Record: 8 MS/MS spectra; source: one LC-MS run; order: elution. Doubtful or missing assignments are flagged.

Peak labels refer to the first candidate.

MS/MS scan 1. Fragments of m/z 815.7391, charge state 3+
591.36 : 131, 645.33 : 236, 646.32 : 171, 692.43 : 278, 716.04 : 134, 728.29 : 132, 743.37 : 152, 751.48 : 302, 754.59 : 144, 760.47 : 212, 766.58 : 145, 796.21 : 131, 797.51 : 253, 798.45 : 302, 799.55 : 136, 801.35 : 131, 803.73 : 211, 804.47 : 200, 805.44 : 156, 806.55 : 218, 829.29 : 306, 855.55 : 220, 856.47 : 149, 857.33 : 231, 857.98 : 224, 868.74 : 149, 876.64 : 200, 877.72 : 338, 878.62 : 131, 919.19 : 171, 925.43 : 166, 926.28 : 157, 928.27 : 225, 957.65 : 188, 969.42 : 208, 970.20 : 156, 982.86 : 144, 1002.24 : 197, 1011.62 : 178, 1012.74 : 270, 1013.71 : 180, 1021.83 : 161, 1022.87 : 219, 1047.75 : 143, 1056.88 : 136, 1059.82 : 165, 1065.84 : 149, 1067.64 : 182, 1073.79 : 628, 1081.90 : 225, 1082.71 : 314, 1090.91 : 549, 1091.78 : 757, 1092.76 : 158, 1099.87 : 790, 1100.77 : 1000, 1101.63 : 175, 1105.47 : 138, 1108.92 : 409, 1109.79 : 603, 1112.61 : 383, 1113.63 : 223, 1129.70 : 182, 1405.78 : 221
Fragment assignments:
  591.36 y(6)
  692.43 y(7)
  876.64 y(9)
  1011.62 b(12)
  1112.61 b(13)
  877.72 b(20)++
  928.27 b(21)++
  1065.84 b(24)++
  1108.92 b(25)++
  751.48 b(10)-H2O
  1113.63 b(13) isotope
Peptide candidates:
#1 AALAAAASAAQNTPSGTN[Deamidated]ALTTSSSPL, probability 50%
#2 AALAAAASAAQN[Deamidated]TPSGTNALTTSSSPL, probability 25%
#3 another sequence or form, probability 25%

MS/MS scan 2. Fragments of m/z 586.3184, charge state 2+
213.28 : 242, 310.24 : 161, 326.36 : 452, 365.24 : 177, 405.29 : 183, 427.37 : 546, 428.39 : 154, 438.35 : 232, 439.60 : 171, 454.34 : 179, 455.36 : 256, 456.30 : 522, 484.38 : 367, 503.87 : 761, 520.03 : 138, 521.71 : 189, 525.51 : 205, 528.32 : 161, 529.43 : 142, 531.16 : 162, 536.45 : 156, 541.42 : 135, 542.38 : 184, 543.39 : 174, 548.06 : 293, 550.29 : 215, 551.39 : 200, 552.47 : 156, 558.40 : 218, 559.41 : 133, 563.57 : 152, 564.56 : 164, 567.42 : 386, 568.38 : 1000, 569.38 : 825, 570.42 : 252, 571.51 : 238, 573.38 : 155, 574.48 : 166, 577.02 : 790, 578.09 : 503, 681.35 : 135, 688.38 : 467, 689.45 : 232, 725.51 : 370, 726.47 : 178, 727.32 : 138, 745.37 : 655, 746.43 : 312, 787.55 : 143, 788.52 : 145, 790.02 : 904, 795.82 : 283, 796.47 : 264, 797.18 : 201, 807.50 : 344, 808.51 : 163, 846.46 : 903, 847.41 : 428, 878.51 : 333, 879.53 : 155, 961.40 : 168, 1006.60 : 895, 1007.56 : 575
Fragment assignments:
  365.24 y(3)
  688.38 y(6)
  745.37 y(7)
  846.46 y(8)
  213.28 b(2)
  326.36 b(3)
  427.37 b(4)
  484.38 b(5)
  807.50 b(8)
  878.51 b(9)
  1006.60 b(10)
  577.02 precursor-H2O++
  428.39 b(4) isotope
  689.45 y(6) isotope
  746.43 y(7) isotope
  808.51 b(8) isotope
  847.41 y(8) isotope
  879.53 b(9) isotope
  1007.56 b(10) isotope
Peptide candidates:
#1 VIITGPPEAQF, probability 99%

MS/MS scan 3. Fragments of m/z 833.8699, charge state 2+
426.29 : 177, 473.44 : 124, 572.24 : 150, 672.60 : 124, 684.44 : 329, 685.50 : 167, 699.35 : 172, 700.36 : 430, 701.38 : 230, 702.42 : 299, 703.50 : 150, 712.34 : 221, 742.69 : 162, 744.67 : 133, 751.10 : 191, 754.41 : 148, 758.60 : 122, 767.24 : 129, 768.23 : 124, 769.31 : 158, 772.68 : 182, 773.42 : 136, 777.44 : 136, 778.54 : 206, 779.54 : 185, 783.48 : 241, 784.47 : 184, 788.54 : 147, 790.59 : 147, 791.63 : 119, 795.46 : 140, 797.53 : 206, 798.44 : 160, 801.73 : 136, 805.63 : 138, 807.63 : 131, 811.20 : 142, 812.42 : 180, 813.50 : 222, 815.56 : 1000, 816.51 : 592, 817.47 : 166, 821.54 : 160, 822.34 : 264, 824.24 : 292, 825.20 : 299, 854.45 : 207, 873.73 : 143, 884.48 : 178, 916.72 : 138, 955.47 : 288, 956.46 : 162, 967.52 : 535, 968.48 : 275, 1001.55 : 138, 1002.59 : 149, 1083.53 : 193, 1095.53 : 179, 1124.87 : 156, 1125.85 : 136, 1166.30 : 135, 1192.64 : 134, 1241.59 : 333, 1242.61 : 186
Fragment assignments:
  572.24 y(5)
  700.36 y(6)
  813.50 y(7)
  884.48 y(8)
  955.47 y(9)
  1083.53 y(10)
  1241.59 y(12)
  426.29 b(4)
  712.34 b(7)
  783.48 b(8)
  854.45 b(9)
  967.52 b(10)
  1095.53 b(11)
  684.44 a(7)
  825.20 precursor-H2O++
  701.38 y(6) isotope
  956.46 y(9) isotope
  968.48 b(10) isotope
  1242.61 y(12) isotope
Peptide candidates:
#1 DNPVSAQAAIQSM[Oxidation]N[Deamidated]GF, probability 85%
#2 another sequence or form, probability 15%

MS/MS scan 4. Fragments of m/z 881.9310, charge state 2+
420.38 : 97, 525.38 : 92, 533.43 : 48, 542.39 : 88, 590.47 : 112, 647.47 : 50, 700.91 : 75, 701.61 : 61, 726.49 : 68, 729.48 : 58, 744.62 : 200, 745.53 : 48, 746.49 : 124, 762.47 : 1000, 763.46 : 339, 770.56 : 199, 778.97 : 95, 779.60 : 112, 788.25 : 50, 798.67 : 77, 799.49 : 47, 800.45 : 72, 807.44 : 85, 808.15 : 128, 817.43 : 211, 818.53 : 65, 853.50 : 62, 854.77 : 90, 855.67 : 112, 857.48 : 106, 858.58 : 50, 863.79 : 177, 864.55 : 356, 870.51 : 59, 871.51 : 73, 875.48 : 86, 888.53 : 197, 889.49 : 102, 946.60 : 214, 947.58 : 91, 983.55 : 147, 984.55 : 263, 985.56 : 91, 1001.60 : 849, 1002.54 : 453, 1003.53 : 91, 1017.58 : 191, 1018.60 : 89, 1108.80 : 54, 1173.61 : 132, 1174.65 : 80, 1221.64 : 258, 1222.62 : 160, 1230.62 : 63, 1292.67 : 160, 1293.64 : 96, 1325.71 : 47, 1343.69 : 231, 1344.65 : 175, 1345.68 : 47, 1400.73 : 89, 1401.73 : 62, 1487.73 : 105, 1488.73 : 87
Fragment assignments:
  420.38 y(5)
  533.43 y(6)
  590.47 y(7)
  647.47 y(8)
  762.47 y(9)
  875.48 y(10)
  946.60 y(11)
  1017.58 y(12)
  1221.64 y(14)
  1292.67 y(15)
  542.39 b(6)
  746.49 b(8)
  817.43 b(9)
  888.53 b(10)
  1001.60 b(11)
  1173.61 b(13)
  1230.62 b(14)
  1343.69 b(15)
  1400.73 b(16)
  1487.73 b(17)
  857.48 y(10)-H2O
  525.38 b(6)-NH3
  729.48 b(8)-NH3
  800.45 b(9)-NH3
  870.51 b(10)-H2O
  871.51 b(10)-NH3
  983.55 b(11)-H2O
  984.55 b(11)-NH3
  1325.71 b(15)-H2O
  763.46 y(9) isotope
  818.53 b(9) isotope
  889.49 b(10) isotope
  947.58 y(11) isotope
  985.56 b(11)-NH3 isotope
  1002.54 b(11) isotope
  1018.60 y(12) isotope
  1174.65 b(13) isotope
  1222.62 y(14) isotope
  1293.64 y(15) isotope
  1344.65 b(15) isotope
  1401.73 b(16) isotope
  1488.73 b(17) isotope
Peptide candidates:
#1 NVGSLAGM[Oxidation]AALN[Deamidated]GGLGSSGL, probability 98%

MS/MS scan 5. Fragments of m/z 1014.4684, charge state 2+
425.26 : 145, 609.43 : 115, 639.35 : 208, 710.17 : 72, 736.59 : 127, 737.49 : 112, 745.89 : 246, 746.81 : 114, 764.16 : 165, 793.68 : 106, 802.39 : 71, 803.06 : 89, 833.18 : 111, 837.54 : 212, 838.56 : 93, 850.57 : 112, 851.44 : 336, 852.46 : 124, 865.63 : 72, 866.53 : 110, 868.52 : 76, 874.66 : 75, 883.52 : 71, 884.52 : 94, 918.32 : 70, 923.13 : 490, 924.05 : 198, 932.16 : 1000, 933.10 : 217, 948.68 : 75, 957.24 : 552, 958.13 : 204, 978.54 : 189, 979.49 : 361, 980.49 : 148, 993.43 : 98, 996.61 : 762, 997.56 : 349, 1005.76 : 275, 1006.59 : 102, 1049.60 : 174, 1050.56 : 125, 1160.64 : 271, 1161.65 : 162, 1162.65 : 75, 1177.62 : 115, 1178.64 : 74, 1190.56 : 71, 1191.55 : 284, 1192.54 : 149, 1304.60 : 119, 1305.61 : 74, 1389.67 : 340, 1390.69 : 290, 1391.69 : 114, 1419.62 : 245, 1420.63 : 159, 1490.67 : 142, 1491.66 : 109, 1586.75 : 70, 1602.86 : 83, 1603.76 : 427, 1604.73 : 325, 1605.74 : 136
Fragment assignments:
  425.26 y(3)
  609.43 y(5)
  837.54 y(7)
  1049.60 y(9)
  1177.62 y(10)
  1389.67 y(12)
  764.16 y(13)++
  957.24 y(17)++
  639.35 b(6)
  851.44 b(8)
  979.49 b(9)
  1191.55 b(11)
  1304.60 b(12)
  1419.62 b(13)
  1490.67 b(14)
  745.89 b(14)++
  1603.76 b(15)
  802.39 b(15)++
  866.53 b(16)++
  932.16 b(17)++
  1160.64 y(10)-NH3
  1586.75 b(15)-NH3
  1005.76 precursor-H2O++
  838.56 y(7) isotope
  852.46 b(8) isotope
  980.49 b(9) isotope
  1050.56 y(9) isotope
  1161.65 y(10)-NH3 isotope
  1178.64 y(10) isotope
  1192.54 b(11) isotope
  1305.61 b(12) isotope
  1390.69 y(12) isotope
  1420.63 b(13) isotope
  1491.66 b(14) isotope
  1604.73 b(15) isotope
Peptide candidates:
#1 N[Deamidated]GTLDHPDQPDLDAIKMF, probability 90%

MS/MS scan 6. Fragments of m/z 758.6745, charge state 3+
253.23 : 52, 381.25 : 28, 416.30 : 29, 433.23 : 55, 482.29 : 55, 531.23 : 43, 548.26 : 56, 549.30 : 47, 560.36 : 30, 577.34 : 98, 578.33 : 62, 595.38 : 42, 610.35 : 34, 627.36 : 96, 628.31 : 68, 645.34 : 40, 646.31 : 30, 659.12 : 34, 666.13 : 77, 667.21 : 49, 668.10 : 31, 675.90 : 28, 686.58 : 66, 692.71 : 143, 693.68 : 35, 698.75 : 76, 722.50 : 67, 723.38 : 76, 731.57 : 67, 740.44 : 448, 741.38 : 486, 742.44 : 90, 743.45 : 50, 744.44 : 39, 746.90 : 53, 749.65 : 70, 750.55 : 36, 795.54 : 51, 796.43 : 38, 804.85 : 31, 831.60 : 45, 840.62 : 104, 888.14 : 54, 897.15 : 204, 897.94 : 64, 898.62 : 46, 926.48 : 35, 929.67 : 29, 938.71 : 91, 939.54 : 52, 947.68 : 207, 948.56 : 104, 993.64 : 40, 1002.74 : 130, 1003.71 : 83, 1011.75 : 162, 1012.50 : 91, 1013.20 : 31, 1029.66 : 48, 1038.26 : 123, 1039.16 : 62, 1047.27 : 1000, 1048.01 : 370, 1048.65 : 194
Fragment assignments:
  253.23 y(2)
  381.25 y(3)
  482.29 y(4)
  595.38 y(5)
  795.54 y(7)
  926.48 y(8)
  740.44 b(17)++
  840.62 b(19)++
  897.15 b(20)++
  947.68 b(21)++
  1011.75 b(22)++
  1047.27 b(23)++
  577.34 y(5)-H2O
  938.71 b(21)-H2O++
  1038.26 b(23)-H2O++
  1002.74 b(22)-H2O++ or b(12)
Peptide candidates:
#1 N[Deamidated]GGLGSSGLSNGTGSTMEALTQAY, probability 75%
#2 NGGLGSSGLSN[Deamidated]GTGSTMEALTQAY, probability 10%
#3 another sequence or form, probability 15%
The fragments leave the site open.

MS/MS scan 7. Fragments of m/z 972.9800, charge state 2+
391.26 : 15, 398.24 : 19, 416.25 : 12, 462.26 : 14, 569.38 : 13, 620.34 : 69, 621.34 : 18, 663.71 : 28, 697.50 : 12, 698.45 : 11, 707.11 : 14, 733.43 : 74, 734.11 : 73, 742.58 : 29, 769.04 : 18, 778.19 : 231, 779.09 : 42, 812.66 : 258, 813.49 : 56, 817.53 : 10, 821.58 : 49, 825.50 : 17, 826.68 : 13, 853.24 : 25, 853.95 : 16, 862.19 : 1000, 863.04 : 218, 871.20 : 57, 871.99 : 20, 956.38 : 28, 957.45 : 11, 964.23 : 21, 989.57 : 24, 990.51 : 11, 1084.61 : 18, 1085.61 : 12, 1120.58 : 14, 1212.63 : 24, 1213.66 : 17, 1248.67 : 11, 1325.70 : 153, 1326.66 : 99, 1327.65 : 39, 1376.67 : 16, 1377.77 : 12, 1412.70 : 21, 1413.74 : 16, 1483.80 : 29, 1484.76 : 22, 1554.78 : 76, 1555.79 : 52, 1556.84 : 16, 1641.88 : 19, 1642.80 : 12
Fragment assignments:
  391.26 y(3)
  462.26 y(4)
  620.34 y(6)
  733.43 y(7)
  989.57 y(9)
  956.38 b(8)
  1212.63 b(10)
  1325.70 b(11)
  1412.70 b(12)
  1483.80 b(13)
  1554.78 b(14)
  1641.88 b(15)
  964.23 precursor-H2O++
  621.34 y(6) isotope
  957.45 b(8) isotope
  990.51 y(9) isotope
  1213.66 b(10) isotope
  1326.66 b(11) isotope
  1413.74 b(12) isotope
  1484.76 b(13) isotope
  1555.79 b(14) isotope
  1642.80 b(15) isotope
Peptide candidates:
#1 AQQLQQQMQQISAASVW, probability 99%

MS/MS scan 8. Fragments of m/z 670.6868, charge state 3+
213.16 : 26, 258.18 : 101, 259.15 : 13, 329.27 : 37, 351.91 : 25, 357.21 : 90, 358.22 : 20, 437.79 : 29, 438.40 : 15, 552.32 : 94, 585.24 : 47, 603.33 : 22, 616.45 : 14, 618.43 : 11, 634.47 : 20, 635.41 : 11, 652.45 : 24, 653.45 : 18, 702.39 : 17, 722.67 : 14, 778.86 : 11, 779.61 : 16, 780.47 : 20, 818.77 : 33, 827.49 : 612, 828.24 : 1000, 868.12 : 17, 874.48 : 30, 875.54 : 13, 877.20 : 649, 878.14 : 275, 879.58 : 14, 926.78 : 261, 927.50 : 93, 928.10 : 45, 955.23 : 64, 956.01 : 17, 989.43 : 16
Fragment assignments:
  603.33 y(5)
  351.91 y(6)++
  874.48 y(8)
  437.79 y(8)++
  989.43 y(9)
  827.49 y(15)++
  877.20 y(16)++
  926.78 y(17)++
  955.23 y(18)++
  258.18 b(3)
  357.21 b(4)
  329.27 a(4)
  652.45 a(7)
  358.22 b(4) isotope
  875.54 y(8) isotope
Peptide candidates:
#1 TGVVPILVELDGDVN[Deamidated]GHKF, probability 95%

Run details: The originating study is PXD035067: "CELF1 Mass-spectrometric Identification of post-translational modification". The sample is from Homo sapiens. The study asks how phosphorylation controls the stability of the RNA-binding protein CELF1 during epithelial-to-mesenchymal transition of breast epithelial cells. GFP-tagged CELF1 was expressed in MCF-10A cells treated with TGF-beta and the proteasome inhibitor MG-132, pulled down with GFP-trap, gel-purified and digested separately with trypsin or chymotrypsin to map post-translational modification sites. Sample conditions: strain: MCF-10A; material: cells, GFP-CELF1 immunoprecipitate gel band; genotype: overexpression of GFP-tagged wild-type CELF1; extract: chymotrypsin digest. Cleavage enzyme: chymotrypsin. These are CID spectra acquired on Orbitrap Fusion Lumos. Fragment masses are of low resolution, good to about 0.5 m/z.